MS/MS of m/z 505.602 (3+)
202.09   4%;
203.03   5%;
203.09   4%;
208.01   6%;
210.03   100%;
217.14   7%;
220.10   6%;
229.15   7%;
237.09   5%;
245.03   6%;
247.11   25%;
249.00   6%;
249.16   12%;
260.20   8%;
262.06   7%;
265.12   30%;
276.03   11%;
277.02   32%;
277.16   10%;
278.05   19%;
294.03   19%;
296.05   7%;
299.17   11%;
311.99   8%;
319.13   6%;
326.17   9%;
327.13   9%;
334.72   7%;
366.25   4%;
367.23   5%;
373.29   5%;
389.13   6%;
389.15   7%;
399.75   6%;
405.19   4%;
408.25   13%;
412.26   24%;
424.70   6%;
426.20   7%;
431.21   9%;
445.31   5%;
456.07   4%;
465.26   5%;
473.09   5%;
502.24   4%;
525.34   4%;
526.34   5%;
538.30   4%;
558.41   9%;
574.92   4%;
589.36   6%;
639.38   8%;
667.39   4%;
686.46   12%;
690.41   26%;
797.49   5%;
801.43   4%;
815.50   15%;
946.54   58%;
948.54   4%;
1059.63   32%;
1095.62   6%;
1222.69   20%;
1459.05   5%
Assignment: EYYLMEQLKGIK
Reliability: 99%
Modifications: none; Formula: C70H111N15O20S; Theoretical neutral mass: 1513.7851 Da; Bonds covered: 8 of 11; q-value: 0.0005; Organism: Saccharomyces cerevisiae; Measured neutral mass: 1513.784 Da
Peak identities: y2 260.20 | a2 265.12 | int(MEQ) 389.15 | y7 2+ 408.25 | y4 445.31 | y8-NH3 2+ 465.26 | int(LMEQ) 502.24 | y5 558.41 | y6 686.46 | y7-H2O 797.49 | y7 815.50 | y8 946.54 | y9 1059.63 | y10 1222.69

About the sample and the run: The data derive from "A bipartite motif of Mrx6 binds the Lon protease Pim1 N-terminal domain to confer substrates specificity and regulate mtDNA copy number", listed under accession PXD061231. Biological source: Saccharomyces cerevisiae. Sample conditions: material: mitochondria. Cleaved with trypsin. Instrument used: impact II. Where isotope peaks gave a fragment's charge, it was converted to its singly charged m/z.